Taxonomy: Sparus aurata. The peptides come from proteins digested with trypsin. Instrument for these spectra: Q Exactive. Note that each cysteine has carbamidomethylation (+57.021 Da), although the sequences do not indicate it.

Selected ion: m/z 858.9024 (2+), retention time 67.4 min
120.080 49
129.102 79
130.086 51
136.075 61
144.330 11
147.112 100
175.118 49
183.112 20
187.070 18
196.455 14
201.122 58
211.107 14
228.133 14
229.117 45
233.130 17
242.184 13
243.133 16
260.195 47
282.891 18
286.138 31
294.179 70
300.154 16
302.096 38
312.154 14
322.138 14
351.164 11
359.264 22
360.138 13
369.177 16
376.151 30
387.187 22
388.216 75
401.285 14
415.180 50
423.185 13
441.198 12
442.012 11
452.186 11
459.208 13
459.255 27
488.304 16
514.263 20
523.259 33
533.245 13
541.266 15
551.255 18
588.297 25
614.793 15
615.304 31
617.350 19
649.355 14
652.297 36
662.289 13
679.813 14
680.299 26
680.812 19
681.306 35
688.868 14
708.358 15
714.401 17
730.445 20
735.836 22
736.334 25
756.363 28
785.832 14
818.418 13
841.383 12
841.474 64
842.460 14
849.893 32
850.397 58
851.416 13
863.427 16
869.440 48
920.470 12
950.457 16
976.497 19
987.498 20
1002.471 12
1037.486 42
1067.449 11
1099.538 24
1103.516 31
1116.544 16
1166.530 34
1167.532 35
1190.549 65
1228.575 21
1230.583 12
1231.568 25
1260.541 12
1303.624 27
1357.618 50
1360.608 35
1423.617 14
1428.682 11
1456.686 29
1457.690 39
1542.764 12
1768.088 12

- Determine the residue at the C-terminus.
  Lysine, i.e. K.

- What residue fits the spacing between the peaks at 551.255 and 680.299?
  A difference of 129.044 is observed; it matches glutamate (E), residue mass 129.043.

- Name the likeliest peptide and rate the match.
  EVQGHESSTFTGYFK
Certainty: 90%

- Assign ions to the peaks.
  y1: 147.112
y1-H2O: 129.102
y2: 294.179
imm. Y: 136.075
a2: 201.122
parent-H2O++ 13C: 850.397
y1-NH3: 130.086
imm. F: 120.080
b2: 229.117
y9: 1037.486
y11++: 652.297
y12: 1360.608
y10 13C: 1167.532
y10: 1166.530
a5: 523.259
parent-H2O++: 849.893
y5: 615.304
b6: 680.299
y13-H2O++ 13C: 736.334
y13-H2O++: 735.836
y4: 514.263
y12++: 680.812
b5: 551.255
y8: 950.457
y7: 863.427
b13: 1423.617
internal TGY: 322.138
b2-H2O: 211.107
b14++: 785.832
b5-H2O: 533.245
b6-H2O: 662.289
internal SSTF: 423.185
b12: 1260.541
internal QGHE: 452.186

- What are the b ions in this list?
  b2, b5, b6, b12, b13 and b14.

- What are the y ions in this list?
  y1, y2, y4, y5, y7, y8, y9, y10, y11 and y12.

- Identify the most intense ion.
  m/z 147.112 = y1; the last residue (K), charge 1+.